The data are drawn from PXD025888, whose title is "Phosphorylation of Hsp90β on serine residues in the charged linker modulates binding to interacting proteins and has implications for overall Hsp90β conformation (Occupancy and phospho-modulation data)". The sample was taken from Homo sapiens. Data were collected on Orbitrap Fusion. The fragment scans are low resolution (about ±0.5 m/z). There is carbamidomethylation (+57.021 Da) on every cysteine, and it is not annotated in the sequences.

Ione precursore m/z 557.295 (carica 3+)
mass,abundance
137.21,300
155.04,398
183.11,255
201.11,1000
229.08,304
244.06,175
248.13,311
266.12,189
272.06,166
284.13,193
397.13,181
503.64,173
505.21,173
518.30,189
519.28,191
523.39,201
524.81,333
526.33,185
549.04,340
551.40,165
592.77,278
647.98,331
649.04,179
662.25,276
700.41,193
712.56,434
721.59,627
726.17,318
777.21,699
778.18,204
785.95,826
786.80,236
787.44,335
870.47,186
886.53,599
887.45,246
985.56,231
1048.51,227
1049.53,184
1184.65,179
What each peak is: 155.04 [y1], 284.13 [y2], 397.13 [y3], 526.33 [y4], 662.25 [y5], 1048.51 [y8], 524.81 [y8(2+)], 1184.65 [y9], 592.77 [y9(2+)], 721.59 [y11(2+)], 785.95 [y12(2+)], 229.08 [b2], 505.21 [b8(2+)], 266.12 [y2-18], 647.98 [y10-18(2+)], 201.11 [a2], 551.40 [precursor-18(3+)], 1049.53 [y8 13C]
ID: VEEQK[Label:13C(6)15N(2)]EEQK[Label:13C(6)15N(2)]ELEK[Label:13C(6)15N(2)]
Confidence in the match: near certain
Molecular formula: C51[13C]18H116N12[15N]6O28 | Theoretical neutral mass: 1668.8632 Da | Backbone bonds with an ion: 9 of 12 | Protein match: Cell division cycle and apoptosis regulator protein 1 (CCAR1, Q8IX12) | Residues: 672-684 | Taxon: Homo sapiens | Precursor neutral mass: 1668.863 Da